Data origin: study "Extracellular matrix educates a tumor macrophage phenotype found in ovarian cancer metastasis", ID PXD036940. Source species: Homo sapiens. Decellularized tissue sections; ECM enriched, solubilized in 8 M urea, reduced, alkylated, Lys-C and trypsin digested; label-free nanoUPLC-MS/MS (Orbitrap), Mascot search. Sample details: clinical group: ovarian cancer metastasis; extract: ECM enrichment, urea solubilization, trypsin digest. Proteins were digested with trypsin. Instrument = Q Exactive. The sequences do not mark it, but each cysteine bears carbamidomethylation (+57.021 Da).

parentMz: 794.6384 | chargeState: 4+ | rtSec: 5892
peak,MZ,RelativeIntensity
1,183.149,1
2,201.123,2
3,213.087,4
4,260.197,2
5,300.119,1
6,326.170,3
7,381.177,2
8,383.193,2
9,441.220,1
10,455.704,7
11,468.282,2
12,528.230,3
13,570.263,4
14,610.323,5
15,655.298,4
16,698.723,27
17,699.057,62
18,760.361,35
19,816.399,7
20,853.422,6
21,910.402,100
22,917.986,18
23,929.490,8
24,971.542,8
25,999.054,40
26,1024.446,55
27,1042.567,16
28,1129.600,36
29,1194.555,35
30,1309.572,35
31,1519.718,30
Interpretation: ISLPHFLYASPDVSEPIDGLNPNEEEHR
Estimated probability: 90%
Modified residues: none | Formula: C141H211N37O47 | Calculated mass: 3174.5258 Da | Bond coverage: 11 of 27 | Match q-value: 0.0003 | Protein's organism: Homo sapiens | Measured neutral mass: 3174.524 Da
Annotated peaks:
  910.40 y7
  1024.45 y8
  1129.60 b10
  760.36 y13 2+
  1194.56 y10
  1309.57 y11
  1519.72 y13
  1042.57 b9
  971.54 b8
  455.70 y7 2+
  610.32 internal-PIDGLN
  570.26 y4
  213.09 internal-PD
  655.30 y11 2+
  326.17 internal-PID
  528.23 internal-PDVSE
  201.12 b2
  383.19 internal-PIDG
  300.12 internal-SPD
  441.22 y3